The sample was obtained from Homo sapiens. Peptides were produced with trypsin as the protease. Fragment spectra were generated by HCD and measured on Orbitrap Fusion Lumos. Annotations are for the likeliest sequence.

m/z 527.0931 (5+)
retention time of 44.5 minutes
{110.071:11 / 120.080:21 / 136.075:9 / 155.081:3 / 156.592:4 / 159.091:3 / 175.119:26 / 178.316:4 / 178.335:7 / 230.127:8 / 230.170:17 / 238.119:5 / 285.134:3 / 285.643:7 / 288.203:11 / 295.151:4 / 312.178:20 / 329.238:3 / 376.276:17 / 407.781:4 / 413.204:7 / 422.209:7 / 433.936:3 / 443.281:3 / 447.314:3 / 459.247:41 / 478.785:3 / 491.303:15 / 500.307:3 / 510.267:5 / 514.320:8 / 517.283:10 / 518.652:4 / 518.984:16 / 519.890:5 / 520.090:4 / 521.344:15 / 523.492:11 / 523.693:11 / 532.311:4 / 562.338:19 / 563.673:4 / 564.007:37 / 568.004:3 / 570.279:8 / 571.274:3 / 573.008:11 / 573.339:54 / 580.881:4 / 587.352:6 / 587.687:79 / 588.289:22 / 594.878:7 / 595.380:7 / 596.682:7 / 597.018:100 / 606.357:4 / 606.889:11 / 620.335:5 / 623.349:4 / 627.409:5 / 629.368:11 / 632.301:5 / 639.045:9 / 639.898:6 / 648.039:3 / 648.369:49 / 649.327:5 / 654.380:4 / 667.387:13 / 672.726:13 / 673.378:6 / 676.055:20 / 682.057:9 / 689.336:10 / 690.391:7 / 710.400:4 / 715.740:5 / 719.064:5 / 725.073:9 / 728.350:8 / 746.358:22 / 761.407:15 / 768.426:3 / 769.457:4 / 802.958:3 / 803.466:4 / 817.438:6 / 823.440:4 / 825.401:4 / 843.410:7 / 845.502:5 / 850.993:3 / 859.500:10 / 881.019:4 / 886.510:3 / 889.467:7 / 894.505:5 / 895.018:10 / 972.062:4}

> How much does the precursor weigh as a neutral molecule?
It is 2630.429 Da, since (m/z − 1.00728) × 5 gives that value.

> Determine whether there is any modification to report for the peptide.
Yes, a TMT 6/10/11-plex tag on the N-terminus and a TMT 6/10/11-plex tag on K6.

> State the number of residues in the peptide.
The peptide is 19 residues long.

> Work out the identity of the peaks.
175.119 -> y1 | 312.178 -> y2 | 156.592 -> y2(2+) | 459.247 -> y3 | 230.127 -> y3(2+) | 588.289 -> y4 | 689.336 -> y5 | 746.358 -> y6 | 843.410 -> y7 | 422.209 -> y7(2+) | 329.238 -> b1 | 443.281 -> b2 | 514.320 -> b3 | 627.409 -> b4 | 606.889 -> b7(2+) | 518.984 -> b10(3+) | 859.500 -> b11(2+) | 573.339 -> b11(3+) | 895.018 -> b12(2+) | 597.018 -> b12(3+) | 629.368 -> b13(3+) | 972.062 -> b14(2+) | 648.369 -> b14(3+) | 682.057 -> b15(3+) | 725.073 -> b16(3+) | 295.151 -> y2-NH3 | 570.279 -> y4-H2O | 285.643 -> y4-H2O(2+) | 728.350 -> y6-H2O | 825.401 -> y7-H2O | 413.204 -> y7-H2O(2+) | 769.457 -> b10-NH3(2+) | 850.993 -> b11-NH3(2+) | 886.510 -> b12-NH3(2+) | 523.492 -> prec-H2O(5+) | 523.693 -> prec-NH3(5+) | 155.081 -> int PG | 285.134 -> int FH | 110.071 -> Imm-H | 120.080 -> Imm-F | 136.075 -> Imm-Y | 230.170 -> cleaved tag

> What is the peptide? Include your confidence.
[TMT6plex]-VNALIK[TMT6plex]DREGYAPGTEFHR (0.99)

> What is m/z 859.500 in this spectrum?
The ion at m/z 859.500 is b11(2+), corresponding to the first 11 residues (VNALIKDREGY), charge 2+.

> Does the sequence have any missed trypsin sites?
2 left uncut: after K6 and R8.